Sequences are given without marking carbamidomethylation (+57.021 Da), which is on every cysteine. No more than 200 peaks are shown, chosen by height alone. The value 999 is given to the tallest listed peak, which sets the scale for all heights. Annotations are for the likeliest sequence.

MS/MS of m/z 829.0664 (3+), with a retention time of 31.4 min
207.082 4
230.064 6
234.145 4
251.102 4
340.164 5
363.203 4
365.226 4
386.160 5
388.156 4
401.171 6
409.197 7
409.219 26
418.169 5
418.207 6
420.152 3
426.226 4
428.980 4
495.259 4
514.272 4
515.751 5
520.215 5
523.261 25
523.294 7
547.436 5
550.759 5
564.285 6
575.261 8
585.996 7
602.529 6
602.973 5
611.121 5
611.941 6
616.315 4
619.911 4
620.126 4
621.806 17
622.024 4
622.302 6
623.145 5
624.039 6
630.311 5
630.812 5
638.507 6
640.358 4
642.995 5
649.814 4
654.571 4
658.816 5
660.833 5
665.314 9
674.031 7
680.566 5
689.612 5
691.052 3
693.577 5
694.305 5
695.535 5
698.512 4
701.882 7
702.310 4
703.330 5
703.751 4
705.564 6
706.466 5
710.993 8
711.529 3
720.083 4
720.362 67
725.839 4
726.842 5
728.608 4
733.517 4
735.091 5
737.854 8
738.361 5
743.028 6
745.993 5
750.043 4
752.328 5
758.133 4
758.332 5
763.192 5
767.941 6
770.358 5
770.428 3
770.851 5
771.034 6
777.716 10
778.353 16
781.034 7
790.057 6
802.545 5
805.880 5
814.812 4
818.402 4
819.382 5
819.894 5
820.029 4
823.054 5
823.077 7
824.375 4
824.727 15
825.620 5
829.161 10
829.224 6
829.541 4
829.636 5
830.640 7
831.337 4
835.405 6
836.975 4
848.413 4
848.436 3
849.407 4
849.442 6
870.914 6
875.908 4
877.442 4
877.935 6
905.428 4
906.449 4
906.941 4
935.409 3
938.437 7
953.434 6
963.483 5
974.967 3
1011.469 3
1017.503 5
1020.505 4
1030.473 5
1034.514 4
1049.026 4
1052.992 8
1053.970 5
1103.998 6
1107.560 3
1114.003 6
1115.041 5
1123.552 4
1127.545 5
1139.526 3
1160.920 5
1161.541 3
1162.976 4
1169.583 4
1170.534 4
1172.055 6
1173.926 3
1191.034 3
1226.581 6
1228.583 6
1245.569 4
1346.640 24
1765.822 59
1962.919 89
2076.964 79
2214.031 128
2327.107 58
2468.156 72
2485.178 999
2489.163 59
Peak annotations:
234.145 → y2
363.203 → y3-H2O
409.197 → b9-H2O²⁺
409.219 → b4
418.207 → b9²⁺
523.261 → b5
630.311 → b13²⁺
630.812 → b13²⁺ isotope
665.314 → b14-NH3²⁺
703.330 → y6-NH3
720.362 → y6
725.839 → y12²⁺
737.854 → b15²⁺
738.361 → b15²⁺ isotope
819.382 → b16²⁺
823.054 → precursor-H2O³⁺
835.405 → b9
848.413 → y7
1017.503 → b11-H2O
1030.473 → y19-NH3²⁺
1052.992 → b20²⁺
1161.541 → b22-NH3²⁺
1226.581 → y10
1346.640 → b14
1765.822 → b17
1962.919 → y18
2076.964 → y19
2214.031 → y20
2327.107 → y21
2485.178 → precursor
Peptide call: SAIHNPGTGISSHSQYQPNQFSK (probable)
Elemental formula: C107H161N33O36 | Monoisotopic mass: 2484.1782 Da | Error: -0.3 ppm | Intensity explained: 68% | Bond coverage: 13 of 22 | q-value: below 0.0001 | Precursor neutral mass: 2484.177 Da

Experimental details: The proteins underwent trypsin digestion. The measurements were made on timsTOF Pro.